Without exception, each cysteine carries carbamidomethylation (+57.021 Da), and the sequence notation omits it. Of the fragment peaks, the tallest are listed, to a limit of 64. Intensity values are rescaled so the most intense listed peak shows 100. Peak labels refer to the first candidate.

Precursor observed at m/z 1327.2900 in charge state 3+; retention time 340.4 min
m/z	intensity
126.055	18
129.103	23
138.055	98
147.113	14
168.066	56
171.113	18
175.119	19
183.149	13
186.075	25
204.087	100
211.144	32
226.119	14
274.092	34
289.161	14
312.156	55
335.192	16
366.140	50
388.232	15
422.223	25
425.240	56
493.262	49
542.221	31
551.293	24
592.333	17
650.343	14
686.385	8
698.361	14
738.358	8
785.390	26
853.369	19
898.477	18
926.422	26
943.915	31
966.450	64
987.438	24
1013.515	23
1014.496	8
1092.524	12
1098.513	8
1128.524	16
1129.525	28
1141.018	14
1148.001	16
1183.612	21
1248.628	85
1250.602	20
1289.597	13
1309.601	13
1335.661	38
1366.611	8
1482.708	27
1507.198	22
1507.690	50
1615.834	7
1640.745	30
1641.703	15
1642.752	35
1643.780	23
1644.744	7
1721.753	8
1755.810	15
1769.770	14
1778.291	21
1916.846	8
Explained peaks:
- 147.11: y1
- 335.19: y3
- 422.22: y4
- 493.26: y5
- 592.33: y6
- 1248.63: y12
- 1335.66: y13
- 1482.71: y14
- 1642.75: y15
- 1507.20: y27²⁺
- 211.14: b2
- 425.24: b4
- 650.34: b6
- 966.45: b9
- 926.42: b17²⁺
- 1916.85: b35²⁺
- 129.10: y1-H2O
- 183.15: a2
- 312.16: int. PVD
- 542.22: int. PQSND
- 1507.69: y27²⁺+i
Proposed sequence: IPVDPQSNDPSQSDKQDVLCLCFSPSEETLVASTSK with an M+1 precursor
Match confidence: weak, 45%
Other candidates: IPVDPQSNDPSQSDKQ[+0.9840]DVLCLCFSPSEETLVASTSK, weak, 40%; IPVDPQSNDPSQ[+0.9840]SDKQDVLCLCFSPSEETLVASTSK, very weak, 5%
Species: Homo sapiens

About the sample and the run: Organism of origin: Homo sapiens. Sample details: material: ejaculated spermatozoa. Proteins were subjected to digestion with trypsin. Fragmentation was carried out by HCD.